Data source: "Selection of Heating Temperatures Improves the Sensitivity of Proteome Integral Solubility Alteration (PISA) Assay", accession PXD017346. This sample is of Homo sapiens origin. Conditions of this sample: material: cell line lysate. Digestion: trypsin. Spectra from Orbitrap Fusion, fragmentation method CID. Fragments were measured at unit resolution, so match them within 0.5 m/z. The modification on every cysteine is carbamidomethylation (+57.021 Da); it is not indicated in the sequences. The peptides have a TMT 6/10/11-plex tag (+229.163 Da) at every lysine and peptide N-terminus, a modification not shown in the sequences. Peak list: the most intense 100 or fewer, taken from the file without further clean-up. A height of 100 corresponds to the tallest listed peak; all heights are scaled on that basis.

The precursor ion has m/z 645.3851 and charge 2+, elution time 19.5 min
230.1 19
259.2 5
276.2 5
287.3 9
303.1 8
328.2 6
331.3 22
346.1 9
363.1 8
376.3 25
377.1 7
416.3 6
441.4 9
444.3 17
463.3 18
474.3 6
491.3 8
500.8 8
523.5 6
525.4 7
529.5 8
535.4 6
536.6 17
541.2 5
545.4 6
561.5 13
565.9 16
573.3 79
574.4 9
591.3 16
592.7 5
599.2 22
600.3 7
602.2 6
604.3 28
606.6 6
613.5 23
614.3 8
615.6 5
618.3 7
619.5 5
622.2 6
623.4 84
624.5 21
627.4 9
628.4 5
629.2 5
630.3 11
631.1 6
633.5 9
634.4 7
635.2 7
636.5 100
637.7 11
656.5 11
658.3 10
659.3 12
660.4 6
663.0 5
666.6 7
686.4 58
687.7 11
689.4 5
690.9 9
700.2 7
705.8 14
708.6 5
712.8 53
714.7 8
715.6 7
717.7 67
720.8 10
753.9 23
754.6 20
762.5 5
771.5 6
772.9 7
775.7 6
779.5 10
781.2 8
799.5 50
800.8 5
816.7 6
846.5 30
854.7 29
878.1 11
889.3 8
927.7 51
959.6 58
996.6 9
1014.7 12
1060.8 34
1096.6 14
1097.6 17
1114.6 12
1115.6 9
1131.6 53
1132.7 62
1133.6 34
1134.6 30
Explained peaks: 276.2 y2, 363.1 y3, 491.3 y4, 604.3 y5, 846.5 y7, 959.6 y8, 331.3 b1, 444.3 b2, 573.3 b3, 686.4 b4, 799.5 b5, 927.7 b6, 1014.7 b7, 259.2 y2-NH3, 474.3 y4-NH3, 996.6 b7-H2O, 1097.6 b8-H2O, 416.3 a2, 545.4 a3, 636.5 parent-H2O++, 574.4 b3 iso1
Possible peptides:
* TLELLQSTR | 99%
PTMs: only the fixed ones | Calculated monoisotopic mass: 1288.7554 Da | Error: +0.2 ppm | Explained intensity: 34% | Cleavages seen: 7 of 8 | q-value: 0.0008 | Protein: Transcription elongation factor A protein 1 (TCEA1, P23193) | Organism: Homo sapiens | Residues whose order the peaks leave open: T8-R9